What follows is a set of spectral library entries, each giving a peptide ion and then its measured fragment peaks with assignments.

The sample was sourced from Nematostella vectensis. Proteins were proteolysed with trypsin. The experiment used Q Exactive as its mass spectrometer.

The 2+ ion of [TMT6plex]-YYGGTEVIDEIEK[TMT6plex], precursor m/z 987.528
```
100.103,22
102.055,21 "E immonium"
110.071,18
120.081,22
133.043,15
136.075,26 "Y immonium"
140.047,56
158.136,36
168.065,20
175.119,49
176.159,162
188.159,89
219.147,18
227.102,16
229.082,19
229.118,12 "EV internal"
229.166,31
230.170,1000 "intact tag"
245.076,12 "DE internal"
248.180,23
254.149,18
266.078,13
307.104,16
313.243,15
315.258,14
325.115,12
344.213,12
358.159,16 "IDE internal"
359.212,13
365.238,169 "a1"
376.275,447 "y1"
392.229,16
393.233,371 "b1"
444.207,12
473.328,15
487.307,23 "y2-H2O"
490.194,12
500.252,12
505.317,199 "y2"
528.301,62 "a2"
546.383,20
556.296,169 "b2"
613.317,83 "b3"
618.401,123 "y3"
642.344,15 "a4"
659.464,21
670.340,56 "b4"
694.885,35
704.340,12
727.358,16
729.435,39 "y4-H2O"
743.392,27 "a5"
747.443,265 "y4"
768.420,30
771.386,68 "b5"
815.481,64
818.944,12
862.470,146 "y5"
872.436,55 "a6"
881.463,20
882.417,28 "b6-H2O"
895.471,14
900.428,247 "b6"
908.963,19
930.997,12
944.526,12
959.515,14
964.518,16
969.510,15
971.506,37 "a7"
975.554,126 "y6"
985.532,19
999.496,192 "b7"
1074.623,97 "y7"
1075.606,17
1084.584,18 "a8"
1100.612,18
1112.582,102 "b8"
1185.657,15 "y8-H2O"
1203.671,68 "y8"
1227.606,223 "b9"
1304.708,33 "y9"
1317.736,38
1328.656,24 "a10"
1356.652,148 "b10"
1361.733,50 "y10"
1418.752,125 "y11"
1469.729,61 "b11"
1563.794,18 "y12-H2O"
1581.819,125 "y12"
1598.775,88 "b12"
1616.779,31
1664.869,56
1744.882,61
1786.861,11
1797.874,16
1798.895,60
1815.919,141
1816.917,357
1956.035,131
```
Confidence in the match: very strong

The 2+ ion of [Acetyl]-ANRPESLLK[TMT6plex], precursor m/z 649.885
```
100.103,16
102.055,18 "E immonium"
110.071,73
112.087,64 "R-NH3 immonium"
113.071,15
114.055,123 "b1"
115.087,44
120.081,11
132.144,17
133.043,12
136.075,14
140.047,15
155.081,12
157.108,14
158.136,42
175.119,39
176.159,96
188.159,71
199.107,35
201.123,11
212.102,81
219.146,21
227.102,53
229.129,29
230.170,479 "intact tag"
237.098,48
245.124,12
248.180,13
254.124,157
286.140,11
296.124,29 "PES-H2O internal"
314.134,41 "PES internal"
324.166,14
331.218,39
342.176,13
350.146,16
356.203,79 "a3"
359.212,87
367.171,33 "b3-NH3"
376.275,390 "y1"
384.198,308 "b3"
386.271,13
399.224,13
409.206,25
427.218,21 "PESL internal"
449.283,35 "y6-H2O²⁺"
458.288,66 "y6²⁺"
464.226,13 "b4-NH3"
472.297,28
489.359,177 "y2"
491.303,13
512.308,13
527.826,94 "y7-NH3²⁺"
529.320,12
536.338,26 "y7²⁺"
537.292,12
540.301,11 "PESLL internal"
544.336,26
576.334,12
582.298,37 "a5"
584.846,27 "y8-NH3²⁺"
593.362,13 "y8²⁺"
602.443,76 "y3"
610.293,108 "b5"
610.836,45
620.359,42
634.878,25
662.287,18
672.376,18
680.298,10 "b6-NH3"
689.474,196 "y4"
697.327,25 "b6"
740.432,10
754.384,17
758.441,28
775.374,10
782.417,30 "a7"
800.504,23 "y5-H2O"
810.409,37 "b7"
818.516,63 "y5"
824.425,14
833.532,20
895.500,52
897.569,19
915.570,533 "y6"
922.446,34
923.504,56
938.507,13
941.505,110
1054.644,13 "y7-NH3"
1069.601,83
1081.599,11
1122.564,18
1123.611,115
1138.586,11
1139.589,50
1140.632,269
1141.633,1000
1169.628,13
1280.752,95
```
Confidence in the match: very strong